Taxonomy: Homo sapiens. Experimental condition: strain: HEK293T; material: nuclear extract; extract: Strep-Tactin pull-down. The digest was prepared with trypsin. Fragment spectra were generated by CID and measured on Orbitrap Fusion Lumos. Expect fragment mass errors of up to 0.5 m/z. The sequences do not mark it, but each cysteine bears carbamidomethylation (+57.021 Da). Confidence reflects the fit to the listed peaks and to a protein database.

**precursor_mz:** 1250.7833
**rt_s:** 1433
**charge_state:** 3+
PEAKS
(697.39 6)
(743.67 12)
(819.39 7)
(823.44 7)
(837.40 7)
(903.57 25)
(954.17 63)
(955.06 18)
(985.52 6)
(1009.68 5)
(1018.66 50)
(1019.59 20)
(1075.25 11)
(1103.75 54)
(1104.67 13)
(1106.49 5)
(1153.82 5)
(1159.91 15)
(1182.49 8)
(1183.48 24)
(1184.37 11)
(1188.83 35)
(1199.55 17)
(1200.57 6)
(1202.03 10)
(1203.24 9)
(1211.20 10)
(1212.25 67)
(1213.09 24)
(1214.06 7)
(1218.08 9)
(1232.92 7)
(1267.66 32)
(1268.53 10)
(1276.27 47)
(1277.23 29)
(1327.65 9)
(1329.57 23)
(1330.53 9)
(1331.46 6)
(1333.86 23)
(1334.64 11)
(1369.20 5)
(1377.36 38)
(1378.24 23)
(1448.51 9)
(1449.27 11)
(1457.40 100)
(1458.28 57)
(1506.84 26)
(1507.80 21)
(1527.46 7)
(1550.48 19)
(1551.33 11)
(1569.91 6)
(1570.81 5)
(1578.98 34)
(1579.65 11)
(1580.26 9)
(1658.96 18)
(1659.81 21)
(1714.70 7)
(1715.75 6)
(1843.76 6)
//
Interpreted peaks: 697.39 y5, 985.52 y7, 1329.57 y10, 823.44 y12++, 903.57 y13++, 954.17 y14++, 1018.66 y15++, 1075.25 y16++, 1103.75 y17++, 1183.48 y18++, 1212.25 y19++, 1276.27 y20++, 1333.86 y21++, 1377.36 y22++, 1457.40 y23++, 1550.48 y25++, 1578.98 y26++, 1658.96 y27++, 1106.49 y27+++, 1159.91 y28+++, 1188.83 y29+++, 1218.08 y30+++, 837.40 b8, 1199.55 b11, 1267.66 y20-H2O++, 1448.51 y23-H2O++, 819.39 b8-H2O, 1200.57 b11 M+1, 1330.53 y10 M+1
Interpretation: VSSCCGSVCSDQ[+0.9840]GCGLETCCRPSCCQTTCCR
Assignment confidence: 0.50
Other contenders: VSSCCGSVCSDQGCGLETCCRPSCCQ[+0.9840]TTCCR, probability 0.25